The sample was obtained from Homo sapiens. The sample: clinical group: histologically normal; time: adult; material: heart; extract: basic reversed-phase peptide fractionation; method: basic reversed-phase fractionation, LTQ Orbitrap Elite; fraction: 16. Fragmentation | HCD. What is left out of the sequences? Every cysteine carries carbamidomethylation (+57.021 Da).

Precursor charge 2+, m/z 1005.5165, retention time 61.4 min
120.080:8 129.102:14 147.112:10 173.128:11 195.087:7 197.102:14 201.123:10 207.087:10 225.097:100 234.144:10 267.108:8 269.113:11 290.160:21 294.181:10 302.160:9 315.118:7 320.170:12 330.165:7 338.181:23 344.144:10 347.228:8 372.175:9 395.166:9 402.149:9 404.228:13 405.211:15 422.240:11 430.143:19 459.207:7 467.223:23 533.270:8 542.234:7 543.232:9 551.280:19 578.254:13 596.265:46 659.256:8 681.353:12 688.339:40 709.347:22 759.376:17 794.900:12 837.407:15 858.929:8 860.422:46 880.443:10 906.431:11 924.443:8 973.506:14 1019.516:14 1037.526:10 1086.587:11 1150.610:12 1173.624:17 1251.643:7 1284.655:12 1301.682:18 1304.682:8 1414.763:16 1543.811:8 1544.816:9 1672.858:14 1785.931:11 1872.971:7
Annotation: 147.112 y1 +K | 294.181 y2 +F | 422.240 y3 +Q | 551.280 y4 +E | 688.339 y5 +H | 759.376 y6 +A | 860.422 y7 +T | 973.506 y8 +I | 1086.587 y9 +L | 1173.624 y10 +S | 1301.682 y11 +Q | 1414.763 y12 +I | 1543.811 y13 +E | 1672.858 y14 +E | 1785.931 y15 +I | 1872.971 y16 +S | 225.097 b2 +HS | 338.181 b3 +I | 467.223 b4 +E | 596.265 b5 +E | 709.347 b6 +I | 837.407 b7 +Q | 924.443 b8 +S | 1037.526 b9 +L | 1150.610 b10 +I | 1251.643 b11 +T | 794.900 b14++ +AHE | 858.929 b15++ +Q | 129.102 y1-H2O | 404.228 y3-H2O | 405.211 y3-NH3 | 533.270 y4-H2O | 1284.655 y11-NH3 | 207.087 b2-H2O | 320.170 b3-H2O | 578.254 b5-H2O | 906.431 b8-H2O | 1019.516 b9-H2O | 1304.682 b12-H2O | 197.102 a2 | 681.353 a6 | 173.128 internal SI-CO | 201.123 internal SI | 267.108 internal HE | 330.165 internal SIE | 372.175 internal IEE | 395.166 internal HEQ | 459.207 internal SIEE | 542.234 internal HEQF | 120.080 imm F | 1544.816 y13 M+1
Putative peptide: HSIEEIQSLITAHEQFK (near certain)
Modified residues: none
Elemental formula: C89H140N24O29
Monoisotopic mass: 2009.0218 Da
Precursor mass error: -1.7 ppm
Bonds covered: 16 of 16
Protein: Alpha-actinin-2 (ACTN2, P35609)
Location: 546-562
Species: Homo sapiens
Precursor neutral mass: 2009.018 Da